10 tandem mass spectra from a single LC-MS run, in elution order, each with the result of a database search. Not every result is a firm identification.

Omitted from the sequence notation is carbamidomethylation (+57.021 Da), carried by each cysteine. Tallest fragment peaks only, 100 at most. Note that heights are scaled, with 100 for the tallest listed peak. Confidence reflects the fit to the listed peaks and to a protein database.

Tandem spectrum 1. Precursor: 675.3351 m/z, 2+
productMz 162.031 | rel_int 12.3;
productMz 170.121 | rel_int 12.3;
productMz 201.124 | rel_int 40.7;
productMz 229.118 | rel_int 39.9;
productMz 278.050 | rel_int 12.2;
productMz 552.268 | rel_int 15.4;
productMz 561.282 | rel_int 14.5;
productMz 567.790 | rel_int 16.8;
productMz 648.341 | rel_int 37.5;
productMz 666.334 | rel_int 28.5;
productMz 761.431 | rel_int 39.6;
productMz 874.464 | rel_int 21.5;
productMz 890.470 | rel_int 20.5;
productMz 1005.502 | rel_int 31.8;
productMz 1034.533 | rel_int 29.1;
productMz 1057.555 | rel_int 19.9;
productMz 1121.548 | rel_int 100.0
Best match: VESGSELVM[Oxidation]SPAK [0.85]
Assigned peaks: 648.341 is y6; 761.431 is y7; 890.470 is y8; 1034.533 is y10; 1121.548 is y11; 561.282 is y11^2; 229.118 is b2; 1057.555 is y11-CH4SO; 552.268 is y11-H2O^2; 201.124 is a2; 666.334 is parent-H2O^2

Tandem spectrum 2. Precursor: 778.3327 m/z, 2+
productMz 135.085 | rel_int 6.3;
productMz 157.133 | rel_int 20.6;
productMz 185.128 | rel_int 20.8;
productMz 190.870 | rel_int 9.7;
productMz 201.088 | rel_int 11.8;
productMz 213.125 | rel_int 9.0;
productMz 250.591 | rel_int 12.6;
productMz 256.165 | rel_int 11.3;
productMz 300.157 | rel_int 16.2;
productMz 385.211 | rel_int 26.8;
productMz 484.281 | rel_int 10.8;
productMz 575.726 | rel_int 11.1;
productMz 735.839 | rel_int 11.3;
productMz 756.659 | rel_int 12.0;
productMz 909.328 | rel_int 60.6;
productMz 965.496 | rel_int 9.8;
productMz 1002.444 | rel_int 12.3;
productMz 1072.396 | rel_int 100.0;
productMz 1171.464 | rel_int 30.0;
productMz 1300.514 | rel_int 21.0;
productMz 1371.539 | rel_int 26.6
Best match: AIAEVYGCDDAQ[Deamidated]DK [0.80]
Assigned peaks: 909.328 is y8; 1072.396 is y9; 1171.464 is y10; 1300.514 is y11; 1371.539 is y12; 185.128 is b2; 256.165 is b3; 385.211 is b4; 484.281 is b5; 157.133 is a2; 201.088 is internal-AE; 300.157 is internal-AEV

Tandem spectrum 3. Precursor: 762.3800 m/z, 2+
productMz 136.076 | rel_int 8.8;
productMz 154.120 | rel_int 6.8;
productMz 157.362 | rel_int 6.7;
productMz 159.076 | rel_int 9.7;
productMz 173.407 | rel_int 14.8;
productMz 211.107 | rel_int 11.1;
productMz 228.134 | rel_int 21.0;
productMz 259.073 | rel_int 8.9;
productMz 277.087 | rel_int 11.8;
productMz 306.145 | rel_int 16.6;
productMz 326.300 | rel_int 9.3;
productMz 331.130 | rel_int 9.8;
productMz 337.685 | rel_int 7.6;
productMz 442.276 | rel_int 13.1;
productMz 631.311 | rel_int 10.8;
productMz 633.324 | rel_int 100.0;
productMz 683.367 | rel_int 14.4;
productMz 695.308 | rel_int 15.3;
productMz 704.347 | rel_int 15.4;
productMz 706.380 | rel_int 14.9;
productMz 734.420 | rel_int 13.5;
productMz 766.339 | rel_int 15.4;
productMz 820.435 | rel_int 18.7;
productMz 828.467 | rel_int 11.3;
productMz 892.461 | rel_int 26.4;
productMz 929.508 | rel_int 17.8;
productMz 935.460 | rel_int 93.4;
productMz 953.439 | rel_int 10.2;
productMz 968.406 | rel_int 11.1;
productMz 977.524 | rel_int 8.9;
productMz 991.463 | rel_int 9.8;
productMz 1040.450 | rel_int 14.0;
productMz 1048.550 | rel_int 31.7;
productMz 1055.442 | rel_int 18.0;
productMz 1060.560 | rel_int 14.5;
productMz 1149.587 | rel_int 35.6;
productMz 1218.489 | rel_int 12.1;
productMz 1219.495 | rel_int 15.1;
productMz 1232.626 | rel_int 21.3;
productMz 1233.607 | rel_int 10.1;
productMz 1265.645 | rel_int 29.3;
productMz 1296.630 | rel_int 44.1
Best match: VQM[Oxidation]TLN[Deamidated]NTYGPLR [0.95]
Assigned peaks: 442.276 is y4; 706.380 is y6; 820.435 is y7; 935.460 is y8; 1048.550 is y9; 1149.587 is y10; 1296.630 is y11; 228.134 is b2; 1232.626 is y11-CH4SO; 211.107 is b2-NH3; 136.076 is immonium Y

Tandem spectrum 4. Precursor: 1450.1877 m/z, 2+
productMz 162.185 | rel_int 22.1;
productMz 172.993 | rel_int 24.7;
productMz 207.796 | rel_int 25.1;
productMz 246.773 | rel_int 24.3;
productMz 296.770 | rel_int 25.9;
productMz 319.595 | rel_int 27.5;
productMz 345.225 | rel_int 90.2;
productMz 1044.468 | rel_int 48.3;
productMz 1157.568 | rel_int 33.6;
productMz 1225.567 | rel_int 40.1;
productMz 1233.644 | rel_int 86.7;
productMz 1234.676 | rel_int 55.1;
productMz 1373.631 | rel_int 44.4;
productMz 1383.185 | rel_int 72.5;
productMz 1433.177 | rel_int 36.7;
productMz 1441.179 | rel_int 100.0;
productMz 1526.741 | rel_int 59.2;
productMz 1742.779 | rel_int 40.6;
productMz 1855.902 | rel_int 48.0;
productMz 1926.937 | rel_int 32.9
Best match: IEFASSSNHALTDSTISANTASFSN[Deamidated]GLR [0.60]
Assigned peaks: 345.225 is y3; 1225.567 is y12; 1526.741 is y15; 1855.902 is y18; 1926.937 is y19; 1044.468 is b10; 1157.568 is b11; 1373.631 is b13; 1441.179 is parent-H2O^2

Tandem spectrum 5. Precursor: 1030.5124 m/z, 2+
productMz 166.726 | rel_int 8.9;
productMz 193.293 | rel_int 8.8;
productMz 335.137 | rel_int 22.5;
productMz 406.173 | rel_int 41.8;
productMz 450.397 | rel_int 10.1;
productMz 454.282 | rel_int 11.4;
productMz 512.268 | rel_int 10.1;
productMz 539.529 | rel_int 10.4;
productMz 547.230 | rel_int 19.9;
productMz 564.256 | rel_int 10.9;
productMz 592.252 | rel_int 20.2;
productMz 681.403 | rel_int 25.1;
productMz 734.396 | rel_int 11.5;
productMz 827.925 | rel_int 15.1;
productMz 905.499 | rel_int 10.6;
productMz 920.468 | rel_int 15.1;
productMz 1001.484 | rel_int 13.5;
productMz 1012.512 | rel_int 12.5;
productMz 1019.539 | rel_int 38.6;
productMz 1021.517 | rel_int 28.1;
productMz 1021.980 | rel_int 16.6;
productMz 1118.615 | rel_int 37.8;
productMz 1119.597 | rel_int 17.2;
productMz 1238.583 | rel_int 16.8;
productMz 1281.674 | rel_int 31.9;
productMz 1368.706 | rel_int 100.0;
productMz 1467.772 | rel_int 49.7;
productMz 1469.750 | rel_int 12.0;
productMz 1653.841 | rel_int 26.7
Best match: GYNAWVSYVNSHGGLLGHK via the M+1 peak [0.99]
Assigned peaks: 454.282 is y4; 681.403 is y7; 905.499 is y9; 1019.539 is y10; 1118.615 is y11; 1281.674 is y12; 1368.706 is y13; 1467.772 is y14; 734.396 is y14^2; 1653.841 is y15; 335.137 is b3; 406.173 is b4; 592.252 is b5; 564.256 is a5

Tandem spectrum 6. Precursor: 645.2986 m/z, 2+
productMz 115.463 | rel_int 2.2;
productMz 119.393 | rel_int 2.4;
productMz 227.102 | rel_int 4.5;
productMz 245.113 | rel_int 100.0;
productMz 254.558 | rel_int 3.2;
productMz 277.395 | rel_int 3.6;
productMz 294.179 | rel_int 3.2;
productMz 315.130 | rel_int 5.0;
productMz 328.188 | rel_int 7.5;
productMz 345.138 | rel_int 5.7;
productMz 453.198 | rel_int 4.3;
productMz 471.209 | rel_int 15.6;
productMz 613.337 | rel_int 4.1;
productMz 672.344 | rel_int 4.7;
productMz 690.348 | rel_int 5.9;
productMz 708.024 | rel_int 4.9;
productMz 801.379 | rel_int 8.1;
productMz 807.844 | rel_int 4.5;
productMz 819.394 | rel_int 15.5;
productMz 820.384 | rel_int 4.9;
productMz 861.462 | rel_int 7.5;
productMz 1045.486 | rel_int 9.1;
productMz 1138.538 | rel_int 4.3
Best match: VDLFSQEPEPE [0.85]
Assigned peaks: 245.113 is y2; 471.209 is y4; 328.188 is b3; 690.348 is b6; 819.394 is b7; 1045.486 is b9; 227.102 is y2-H2O; 453.198 is y4-H2O; 672.344 is b6-H2O; 801.379 is b7-H2O

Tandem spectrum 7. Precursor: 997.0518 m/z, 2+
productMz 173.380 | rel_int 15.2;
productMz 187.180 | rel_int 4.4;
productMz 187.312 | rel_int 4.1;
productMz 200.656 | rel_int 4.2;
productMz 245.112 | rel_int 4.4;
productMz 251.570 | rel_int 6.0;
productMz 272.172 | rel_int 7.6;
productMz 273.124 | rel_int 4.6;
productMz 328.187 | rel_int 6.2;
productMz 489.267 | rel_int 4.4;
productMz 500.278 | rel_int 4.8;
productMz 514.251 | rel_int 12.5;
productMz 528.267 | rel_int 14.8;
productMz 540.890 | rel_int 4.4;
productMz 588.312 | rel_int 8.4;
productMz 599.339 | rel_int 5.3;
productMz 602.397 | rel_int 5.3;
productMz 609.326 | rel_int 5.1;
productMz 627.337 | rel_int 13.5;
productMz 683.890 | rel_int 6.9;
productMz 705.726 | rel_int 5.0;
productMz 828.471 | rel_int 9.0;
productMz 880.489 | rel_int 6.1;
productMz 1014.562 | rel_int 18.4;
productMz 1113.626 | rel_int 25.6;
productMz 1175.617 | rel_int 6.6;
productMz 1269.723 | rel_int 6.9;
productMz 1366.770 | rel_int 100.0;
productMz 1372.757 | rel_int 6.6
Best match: VVEADLPGVVSVTAGVVEPR [0.90]
Assigned peaks: 272.172 is y2; 500.278 is y4; 828.471 is y8; 1014.562 is y10; 1113.626 is y11; 1269.723 is y13; 1366.770 is y14; 683.890 is y14^2; 328.187 is b3; 514.251 is b5; 627.337 is b6; 880.489 is b9; 609.326 is b6-H2O; 599.339 is a6

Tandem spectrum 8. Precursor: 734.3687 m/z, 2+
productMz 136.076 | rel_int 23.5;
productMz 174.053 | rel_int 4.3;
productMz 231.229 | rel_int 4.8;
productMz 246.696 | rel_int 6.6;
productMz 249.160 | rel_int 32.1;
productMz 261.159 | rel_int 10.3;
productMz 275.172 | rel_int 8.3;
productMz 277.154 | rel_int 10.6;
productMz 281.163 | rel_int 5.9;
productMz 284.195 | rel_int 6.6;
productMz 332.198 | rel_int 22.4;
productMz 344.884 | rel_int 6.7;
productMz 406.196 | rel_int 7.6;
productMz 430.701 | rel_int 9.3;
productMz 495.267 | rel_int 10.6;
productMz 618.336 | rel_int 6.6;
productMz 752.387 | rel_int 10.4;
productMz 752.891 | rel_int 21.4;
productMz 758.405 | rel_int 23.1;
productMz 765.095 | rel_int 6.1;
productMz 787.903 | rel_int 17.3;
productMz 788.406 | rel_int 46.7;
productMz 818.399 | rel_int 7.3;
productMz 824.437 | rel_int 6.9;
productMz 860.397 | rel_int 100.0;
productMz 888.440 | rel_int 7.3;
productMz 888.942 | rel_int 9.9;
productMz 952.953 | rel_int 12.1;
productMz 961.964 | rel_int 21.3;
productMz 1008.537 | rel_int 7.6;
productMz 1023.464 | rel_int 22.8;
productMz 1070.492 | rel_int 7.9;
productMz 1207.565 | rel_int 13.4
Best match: IFALYPGAEAMER [0.80]
Assigned peaks: 860.397 is y8; 430.701 is y8^2; 1023.464 is y9; 1207.565 is y11; 261.159 is b2; 332.198 is b3; 136.076 is immonium Y

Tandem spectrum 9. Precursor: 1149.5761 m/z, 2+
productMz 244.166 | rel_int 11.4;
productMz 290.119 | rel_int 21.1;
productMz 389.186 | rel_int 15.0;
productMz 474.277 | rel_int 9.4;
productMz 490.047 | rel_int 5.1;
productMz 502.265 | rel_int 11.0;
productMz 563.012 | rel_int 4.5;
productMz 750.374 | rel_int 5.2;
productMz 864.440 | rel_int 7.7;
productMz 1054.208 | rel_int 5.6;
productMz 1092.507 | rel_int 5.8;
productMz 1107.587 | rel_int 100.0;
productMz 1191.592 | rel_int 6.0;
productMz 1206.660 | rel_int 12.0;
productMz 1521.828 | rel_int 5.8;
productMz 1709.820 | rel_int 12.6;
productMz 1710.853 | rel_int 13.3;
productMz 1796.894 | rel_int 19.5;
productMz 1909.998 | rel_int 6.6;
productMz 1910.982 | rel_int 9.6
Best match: AAM[Oxidation]VLSGDW[Dioxidation]LVPFLNQTYPK [0.35]
Assigned peaks: 244.166 is y2; 750.374 is y6; 1107.587 is y9; 1206.660 is y10; 1796.894 is y15; 1909.998 is y16; 290.119 is b3; 389.186 is b4; 502.265 is b5; 1092.507 is b10; 1191.592 is b11; 474.277 is a5

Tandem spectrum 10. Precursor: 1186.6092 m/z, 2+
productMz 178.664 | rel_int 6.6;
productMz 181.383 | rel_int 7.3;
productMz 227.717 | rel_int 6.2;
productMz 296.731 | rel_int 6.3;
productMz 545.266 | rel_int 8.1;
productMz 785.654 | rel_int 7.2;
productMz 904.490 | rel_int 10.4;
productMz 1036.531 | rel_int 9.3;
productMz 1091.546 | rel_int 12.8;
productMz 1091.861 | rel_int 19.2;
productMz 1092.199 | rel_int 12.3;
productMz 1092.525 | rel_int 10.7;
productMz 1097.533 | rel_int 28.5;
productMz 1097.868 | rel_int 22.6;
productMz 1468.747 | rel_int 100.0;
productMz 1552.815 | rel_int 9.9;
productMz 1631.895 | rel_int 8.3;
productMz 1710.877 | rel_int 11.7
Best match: SLSQFVELPFTSTSAEFNVLR [0.60]
Assigned peaks: 1036.531 is y9; 1468.747 is y13; 1710.877 is y15; 904.490 is b8; 545.266 is b5-H2O

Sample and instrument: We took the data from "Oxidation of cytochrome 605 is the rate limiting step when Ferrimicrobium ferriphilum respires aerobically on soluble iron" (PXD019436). The sample was taken from Ferrimicrobium acidiphilum DSM 19497. Sample details: strain: DSM 19497; material: cells. Proteolytic enzyme: trypsin. Measured on Orbitrap Fusion (HCD).